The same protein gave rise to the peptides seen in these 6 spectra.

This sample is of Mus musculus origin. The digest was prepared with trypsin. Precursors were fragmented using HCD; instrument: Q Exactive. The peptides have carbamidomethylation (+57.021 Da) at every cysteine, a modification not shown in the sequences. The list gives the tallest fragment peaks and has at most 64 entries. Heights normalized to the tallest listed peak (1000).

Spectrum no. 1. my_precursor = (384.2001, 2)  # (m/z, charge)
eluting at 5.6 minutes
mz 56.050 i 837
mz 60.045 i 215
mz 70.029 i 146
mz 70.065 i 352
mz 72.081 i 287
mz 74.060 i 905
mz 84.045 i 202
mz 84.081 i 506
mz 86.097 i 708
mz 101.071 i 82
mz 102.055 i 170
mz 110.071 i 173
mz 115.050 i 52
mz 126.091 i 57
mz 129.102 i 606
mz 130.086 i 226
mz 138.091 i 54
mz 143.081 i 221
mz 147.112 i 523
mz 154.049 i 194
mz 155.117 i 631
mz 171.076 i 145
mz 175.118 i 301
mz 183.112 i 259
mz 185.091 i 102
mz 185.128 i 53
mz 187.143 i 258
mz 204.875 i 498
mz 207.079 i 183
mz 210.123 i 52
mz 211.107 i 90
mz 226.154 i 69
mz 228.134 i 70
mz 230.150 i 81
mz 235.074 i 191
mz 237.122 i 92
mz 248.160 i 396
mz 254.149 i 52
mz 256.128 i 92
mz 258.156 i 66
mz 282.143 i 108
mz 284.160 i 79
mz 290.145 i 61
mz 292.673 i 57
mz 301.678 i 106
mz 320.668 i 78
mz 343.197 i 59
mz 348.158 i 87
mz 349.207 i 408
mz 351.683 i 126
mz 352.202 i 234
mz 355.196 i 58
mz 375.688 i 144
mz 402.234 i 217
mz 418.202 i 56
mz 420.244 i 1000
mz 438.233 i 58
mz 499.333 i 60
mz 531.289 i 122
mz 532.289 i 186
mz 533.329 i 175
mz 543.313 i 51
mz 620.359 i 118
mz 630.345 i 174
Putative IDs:
1) M[Oxidation]SIATTK - 0.99
What each peak is:
mz,ion
420.244,y4
74.060,imm. T
86.097,imm. L/I
129.102,y1-H2O
147.112,y1
84.081,imm. K-NH3
349.207,y3
248.160,y2
352.202,precursor-CH4SO++
130.086,y1-NH3
402.234,y4-H2O
60.045,imm. S
235.074,b2
207.079,a2
533.329,y5
171.076,b2-CH4SO
375.688,precursor-NH3++
620.359,y6
301.678,y6-H2O++
348.158,b3
230.150,y2-H2O
284.160,b3-CH4SO
355.196,b4-CH4SO

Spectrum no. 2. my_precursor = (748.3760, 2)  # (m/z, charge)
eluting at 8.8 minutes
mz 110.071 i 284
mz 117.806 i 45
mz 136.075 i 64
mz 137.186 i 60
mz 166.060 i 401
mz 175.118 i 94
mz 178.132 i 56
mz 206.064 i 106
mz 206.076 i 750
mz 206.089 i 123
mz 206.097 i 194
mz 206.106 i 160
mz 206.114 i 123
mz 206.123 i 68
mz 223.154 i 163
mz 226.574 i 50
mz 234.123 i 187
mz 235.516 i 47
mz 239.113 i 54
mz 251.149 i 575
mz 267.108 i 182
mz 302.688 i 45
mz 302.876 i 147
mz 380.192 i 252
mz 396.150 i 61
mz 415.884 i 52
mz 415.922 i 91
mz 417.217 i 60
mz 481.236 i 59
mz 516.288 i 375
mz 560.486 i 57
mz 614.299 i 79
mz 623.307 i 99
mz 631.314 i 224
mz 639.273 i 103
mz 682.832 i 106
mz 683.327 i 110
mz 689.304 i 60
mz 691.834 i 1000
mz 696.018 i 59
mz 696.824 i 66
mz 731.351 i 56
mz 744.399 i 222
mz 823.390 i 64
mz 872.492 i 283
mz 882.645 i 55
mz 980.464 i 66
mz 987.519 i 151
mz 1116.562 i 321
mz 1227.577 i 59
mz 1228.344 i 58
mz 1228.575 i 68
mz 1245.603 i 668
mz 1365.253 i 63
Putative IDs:
1) IHEEDKIDVQGGR - 0.99
What each peak is:
mz,ion
691.834,y12++
1245.603,y11
251.149,b2
516.288,y5
1116.562,y10
110.071,imm. H
872.492,y8
380.192,b3
631.314,y6
744.399,y7
267.108,int HE
223.154,a2
987.519,y9
683.327,y12-NH3++
682.832,y12-H2O++
623.307,y11++
175.118,y1
1228.575,y11-NH3
980.464,b8
396.150,int HEE
417.217,y4
239.113,int HE-CO

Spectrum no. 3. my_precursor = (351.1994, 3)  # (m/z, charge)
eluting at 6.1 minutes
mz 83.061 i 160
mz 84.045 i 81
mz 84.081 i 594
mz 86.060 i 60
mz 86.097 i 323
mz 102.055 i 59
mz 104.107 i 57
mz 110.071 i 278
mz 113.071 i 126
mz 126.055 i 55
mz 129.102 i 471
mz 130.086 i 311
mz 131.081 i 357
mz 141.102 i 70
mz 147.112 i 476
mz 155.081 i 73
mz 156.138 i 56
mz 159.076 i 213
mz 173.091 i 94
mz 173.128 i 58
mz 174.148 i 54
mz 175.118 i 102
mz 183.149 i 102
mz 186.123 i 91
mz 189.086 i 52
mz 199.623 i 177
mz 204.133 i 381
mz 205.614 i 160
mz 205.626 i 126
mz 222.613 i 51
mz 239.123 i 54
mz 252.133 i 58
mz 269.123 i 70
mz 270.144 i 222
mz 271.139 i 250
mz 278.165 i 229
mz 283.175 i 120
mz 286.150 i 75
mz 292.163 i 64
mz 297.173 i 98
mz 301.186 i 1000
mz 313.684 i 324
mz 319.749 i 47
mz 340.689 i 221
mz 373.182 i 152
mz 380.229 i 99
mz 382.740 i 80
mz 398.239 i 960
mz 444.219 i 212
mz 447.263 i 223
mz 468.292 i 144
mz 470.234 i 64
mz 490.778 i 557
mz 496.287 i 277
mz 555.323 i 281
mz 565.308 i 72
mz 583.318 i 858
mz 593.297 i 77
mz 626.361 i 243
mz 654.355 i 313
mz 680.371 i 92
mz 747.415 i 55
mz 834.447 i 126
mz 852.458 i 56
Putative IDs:
1) ASERPLPPGK - 0.99
What each peak is:
mz,ion
301.186,y3
398.239,y4
84.081,imm. K-NH3
490.778,y9++
147.112,y1
129.102,y1-H2O
204.133,y2
131.081,a2
86.097,imm. L/I
654.355,b6
130.086,y1-NH3
496.287,int ERPL
271.139,b5++
626.361,a6
447.263,y8++
159.076,b2
444.219,b4
199.623,y4++
373.182,int SER
283.175,y3-H2O
380.229,y4-H2O
186.123,y2-H2O
84.045,imm. E-H2O
382.740,y7++
286.150,int ER
155.081,int PG
470.234,int SERP
102.055,imm. E
252.133,int PPG
222.613,b4++

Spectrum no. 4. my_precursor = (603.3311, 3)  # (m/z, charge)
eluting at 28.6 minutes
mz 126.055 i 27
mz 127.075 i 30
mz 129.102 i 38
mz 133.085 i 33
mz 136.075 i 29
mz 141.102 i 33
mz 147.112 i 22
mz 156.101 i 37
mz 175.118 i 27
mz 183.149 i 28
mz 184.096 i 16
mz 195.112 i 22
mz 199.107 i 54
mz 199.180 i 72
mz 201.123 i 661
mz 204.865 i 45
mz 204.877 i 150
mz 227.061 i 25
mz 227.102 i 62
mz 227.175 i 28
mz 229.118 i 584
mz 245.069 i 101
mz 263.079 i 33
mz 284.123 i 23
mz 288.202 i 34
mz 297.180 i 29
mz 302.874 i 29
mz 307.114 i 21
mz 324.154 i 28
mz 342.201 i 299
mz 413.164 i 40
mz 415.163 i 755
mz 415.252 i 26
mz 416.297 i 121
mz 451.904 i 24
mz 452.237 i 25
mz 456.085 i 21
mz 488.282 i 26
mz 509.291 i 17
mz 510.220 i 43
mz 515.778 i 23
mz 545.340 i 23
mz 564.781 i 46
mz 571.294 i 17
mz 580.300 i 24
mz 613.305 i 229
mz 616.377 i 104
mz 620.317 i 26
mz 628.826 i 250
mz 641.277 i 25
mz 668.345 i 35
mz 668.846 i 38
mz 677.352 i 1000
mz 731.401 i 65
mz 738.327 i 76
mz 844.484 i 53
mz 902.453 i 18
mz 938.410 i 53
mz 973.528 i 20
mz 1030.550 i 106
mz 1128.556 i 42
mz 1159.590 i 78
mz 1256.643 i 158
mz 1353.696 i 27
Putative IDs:
1) DILIPPEGELDAELRK - 0.99
What each peak is:
mz,ion
677.352,y12++
201.123,a2
229.118,b2
342.201,b3
628.826,y11++
1256.643,y11
416.297,y3
1030.550,y9
616.377,y5
1159.590,y10
199.180,int IL-CO
731.401,y6
227.102,int PE
199.107,int PE-CO
844.484,y7
510.220,int PPEGE
413.164,int PEGE
668.846,y12-H2O++ M+1
129.102,y1-H2O
668.345,y12-H2O++
227.175,int IL
324.154,int PPE
1353.696,y12
620.317,y11-NH3++
641.277,int PEGELD
580.300,y10++
545.340,y4
284.123,int PEG
515.778,y9++
147.112,y1
195.112,int PP
973.528,y8
571.294,y10-H2O++

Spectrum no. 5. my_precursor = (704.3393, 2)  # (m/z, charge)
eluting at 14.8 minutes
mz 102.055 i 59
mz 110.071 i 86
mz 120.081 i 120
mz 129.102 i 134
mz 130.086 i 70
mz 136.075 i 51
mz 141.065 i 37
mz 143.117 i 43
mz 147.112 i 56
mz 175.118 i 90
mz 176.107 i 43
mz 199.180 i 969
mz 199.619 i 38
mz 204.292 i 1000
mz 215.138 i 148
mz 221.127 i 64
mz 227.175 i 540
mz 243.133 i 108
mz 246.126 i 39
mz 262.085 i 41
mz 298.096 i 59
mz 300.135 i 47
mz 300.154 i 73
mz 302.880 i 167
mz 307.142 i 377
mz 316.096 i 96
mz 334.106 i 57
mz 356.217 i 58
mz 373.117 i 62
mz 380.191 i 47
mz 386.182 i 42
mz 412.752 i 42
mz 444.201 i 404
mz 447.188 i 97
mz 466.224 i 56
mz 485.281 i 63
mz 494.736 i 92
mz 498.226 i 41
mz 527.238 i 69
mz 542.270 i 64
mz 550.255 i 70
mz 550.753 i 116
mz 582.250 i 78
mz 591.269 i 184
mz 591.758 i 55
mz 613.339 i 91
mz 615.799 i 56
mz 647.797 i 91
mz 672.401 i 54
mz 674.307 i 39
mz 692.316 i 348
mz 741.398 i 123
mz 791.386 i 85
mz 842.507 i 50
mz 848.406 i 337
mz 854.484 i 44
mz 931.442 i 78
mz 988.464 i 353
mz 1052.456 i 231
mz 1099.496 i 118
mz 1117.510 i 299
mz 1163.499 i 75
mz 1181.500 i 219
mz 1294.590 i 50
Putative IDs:
1) ILEGM[Oxidation]GVTFHCK - 0.99
What each peak is:
mz,ion
199.180,a2
227.175,b2
444.201,y3
307.142,y2
988.464,y9-CH4SO
692.316,y5
848.406,y7
1117.510,y10-CH4SO
1052.456,y9
1181.500,y10
591.269,y4
215.138,int LE-CO
129.102,y1-H2O
120.081,imm. F
243.133,int LE
447.188,int LEGM[Oxidation]
316.096,int EGM[Oxidation]-H2O
647.797,y11++
110.071,imm. H
791.386,y6
582.250,y10-H2O++
931.442,y8-CH4SO
1163.499,y10-H2O
300.154,int LEG
130.086,y1-NH3
298.096,int HC
102.055,imm. E
356.217,b3
334.106,int EGM[Oxidation]
615.799,y11-CH4SO++
466.224,y8-CH4SO++
147.112,y1
1294.590,y11
386.182,int TFH
262.085,int GM[Oxidation]G
498.226,y8++
674.307,y5-H2O

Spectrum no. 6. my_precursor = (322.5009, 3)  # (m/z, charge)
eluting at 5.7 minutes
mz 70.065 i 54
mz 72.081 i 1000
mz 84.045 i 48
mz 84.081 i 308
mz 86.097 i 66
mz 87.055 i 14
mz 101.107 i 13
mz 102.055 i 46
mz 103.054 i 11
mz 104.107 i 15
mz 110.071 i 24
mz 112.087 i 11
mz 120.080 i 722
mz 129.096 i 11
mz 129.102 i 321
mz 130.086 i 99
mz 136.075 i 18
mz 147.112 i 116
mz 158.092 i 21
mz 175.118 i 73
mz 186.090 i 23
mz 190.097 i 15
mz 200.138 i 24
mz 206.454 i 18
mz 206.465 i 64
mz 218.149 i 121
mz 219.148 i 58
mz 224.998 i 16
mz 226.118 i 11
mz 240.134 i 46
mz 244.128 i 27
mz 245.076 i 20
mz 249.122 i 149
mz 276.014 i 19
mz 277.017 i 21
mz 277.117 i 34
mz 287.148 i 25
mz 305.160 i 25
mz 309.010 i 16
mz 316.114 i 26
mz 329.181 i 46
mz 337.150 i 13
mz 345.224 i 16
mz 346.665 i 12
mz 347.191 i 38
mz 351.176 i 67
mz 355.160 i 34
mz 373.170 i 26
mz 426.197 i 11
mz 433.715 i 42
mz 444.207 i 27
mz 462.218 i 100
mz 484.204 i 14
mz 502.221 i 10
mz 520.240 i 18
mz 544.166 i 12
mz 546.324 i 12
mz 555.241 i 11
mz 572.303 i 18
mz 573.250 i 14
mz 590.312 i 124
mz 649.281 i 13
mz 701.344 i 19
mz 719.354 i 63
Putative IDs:
1) VFEKDEAK - 0.99
What each peak is:
mz,ion
72.081,imm. V
120.080,imm. F
129.102,y1-H2O
84.081,imm. K-NH3
249.122,int FE-CO
590.312,y5
218.149,y2
147.112,y1
462.218,y4
130.086,y1-NH3
351.176,y6-H2O++
719.354,y6
219.148,a2
84.045,imm. E-H2O
329.181,y3-H2O
102.055,imm. E
433.715,y7++
347.191,y3
277.117,int FE
355.160,int EKD-H2O
444.207,y4-H2O
244.128,b4-NH3++
373.170,int EKD
316.114,int DEA
287.148,y5-NH3++
200.138,y2-H2O
245.076,int DE
701.344,y6-H2O
520.240,int FEKD
572.303,y5-H2O
101.107,imm. K

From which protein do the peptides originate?
Titin (Ttn, A2ASS6).